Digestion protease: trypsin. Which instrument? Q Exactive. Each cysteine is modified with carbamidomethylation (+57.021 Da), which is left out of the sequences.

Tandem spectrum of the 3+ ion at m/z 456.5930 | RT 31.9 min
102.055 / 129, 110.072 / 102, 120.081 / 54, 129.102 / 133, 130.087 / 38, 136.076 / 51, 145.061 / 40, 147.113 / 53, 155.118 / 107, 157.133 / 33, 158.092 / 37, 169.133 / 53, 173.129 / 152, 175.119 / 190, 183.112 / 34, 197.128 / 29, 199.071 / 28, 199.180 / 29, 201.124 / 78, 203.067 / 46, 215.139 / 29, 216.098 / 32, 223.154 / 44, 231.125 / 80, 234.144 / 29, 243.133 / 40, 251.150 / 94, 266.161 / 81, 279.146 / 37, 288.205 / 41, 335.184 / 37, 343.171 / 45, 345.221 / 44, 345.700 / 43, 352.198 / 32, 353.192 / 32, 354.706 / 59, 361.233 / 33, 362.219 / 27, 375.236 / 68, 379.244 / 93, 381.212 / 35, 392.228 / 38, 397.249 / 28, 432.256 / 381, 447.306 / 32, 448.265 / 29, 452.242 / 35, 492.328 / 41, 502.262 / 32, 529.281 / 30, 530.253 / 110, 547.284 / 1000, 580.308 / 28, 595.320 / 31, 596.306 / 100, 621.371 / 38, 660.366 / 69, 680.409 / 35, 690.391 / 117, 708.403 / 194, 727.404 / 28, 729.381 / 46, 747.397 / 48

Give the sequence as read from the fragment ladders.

At charge 3+, a precursor m/z of 456.5930 gives a neutral mass of 1366.757 Da.

Stepping through the y ions from the C-terminus, beginning from water plus a proton (19.018):
y1 175.119: +156.101 = R
y2 288.205: +113.086 = L/I
y3 375.236: +87.031 = S
y4 432.256: +57.020 = G
y5 547.284: +115.028 = D
y6 660.366: +113.082 = L/I
y7 747.397: +87.031 = S
From the last y ion to the intact peptide (MH+): 620.37 = an unassigned stretch

Take a proton (1.007) as the start and read the b series from the N-terminus:
b2 266.161: +265.154 = perhaps H + K (order unknown)
b3 379.244: +113.083 = L/I
b4 492.328: +113.084 = L/I
b5 621.371: +129.043 = E
b6 708.403: +87.032 = S

Reading, N- to C-terminus: [265.154 Da]LLESLDGSLR (unresolved stretches are given as masses). Mass does not tell L from I, so L stands for either.

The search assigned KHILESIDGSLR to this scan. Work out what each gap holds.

Gap 265.154 -> KH (265.154)
Calculated mass 1366.757 Da; observed 1366.757 Da.

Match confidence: very strong, 99%
Ions assigned:
m/z 175.119: y(1)
m/z 288.205: y(2)
m/z 375.236: y(3)
m/z 432.256: y(4)
m/z 547.284: y(5)
m/z 660.366: y(6)
m/z 747.397: y(7)
m/z 266.161: b(2)
m/z 379.244: b(3)
m/z 492.328: b(4)
m/z 621.371: b(5)
m/z 708.403: b(6)
m/z 354.706: b(6)++
m/z 158.092: y(1)-NH3
m/z 530.253: y(5)-NH3
m/z 729.381: y(7)-H2O
m/z 361.233: b(3)-H2O
m/z 362.219: b(3)-NH3
m/z 690.391: b(6)-H2O
m/z 345.700: b(6)-H2O++
m/z 680.409: a(6)
m/z 145.061: internal GS
m/z 173.129: internal SI-CO
m/z 183.112: internal SI-H2O
m/z 201.124: internal SI
m/z 215.139: internal LE-CO
m/z 223.154: internal HI-CO
m/z 243.133: internal LE
m/z 251.150: internal HI
m/z 102.055: imm(E)
m/z 110.072: imm(H)